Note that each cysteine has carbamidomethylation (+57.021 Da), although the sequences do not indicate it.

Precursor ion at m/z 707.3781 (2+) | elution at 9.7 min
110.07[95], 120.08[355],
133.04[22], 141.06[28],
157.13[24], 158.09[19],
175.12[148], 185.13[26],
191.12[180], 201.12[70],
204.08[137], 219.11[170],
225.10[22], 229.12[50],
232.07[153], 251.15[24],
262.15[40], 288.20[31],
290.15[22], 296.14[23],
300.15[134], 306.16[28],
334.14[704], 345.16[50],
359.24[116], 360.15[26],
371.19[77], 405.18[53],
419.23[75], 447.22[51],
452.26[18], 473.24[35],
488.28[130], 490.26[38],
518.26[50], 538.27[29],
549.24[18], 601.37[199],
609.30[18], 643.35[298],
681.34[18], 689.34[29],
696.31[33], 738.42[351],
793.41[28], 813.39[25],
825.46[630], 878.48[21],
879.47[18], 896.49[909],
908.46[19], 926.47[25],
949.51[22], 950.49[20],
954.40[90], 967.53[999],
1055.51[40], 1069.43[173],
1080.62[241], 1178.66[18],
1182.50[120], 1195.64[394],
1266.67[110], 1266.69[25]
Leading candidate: FADLAASHLEAIR (99%)
Chemical formula: C63H100N18O19; Precursor mass error: +0.3 ppm; Share of listed intensity explained: 80%; Observed mass: 1412.742 Da; Residues the ladder does not order: none
Fragment ions:
110.07: H immonium
120.08: F immonium
157.13: internal LA-28
158.09: y1-17
175.12: y1
185.13: internal LA
191.12: a2
201.12: internal DL-28
219.11: b2
225.10: internal SH
229.12: internal DL
251.15: internal HL
288.20: y2
296.14: internal ASH
300.15: internal ADL
334.14: b3
359.24: y3
371.19: internal ADLA
419.23: a4
447.22: b4
488.28: y4
490.26: a5
518.26: b5
601.37: y5
738.42: y6
813.39: b8
825.46: y7
878.48: y8-18
879.47: y8-17
896.49: y8
908.46: b9-18
926.47: b9
967.53: y9
1055.51: b10
1080.62: y10
1195.64: y11
1266.69: y12

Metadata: Digested with trypsin. Instrument | Orbitrap Fusion Lumos.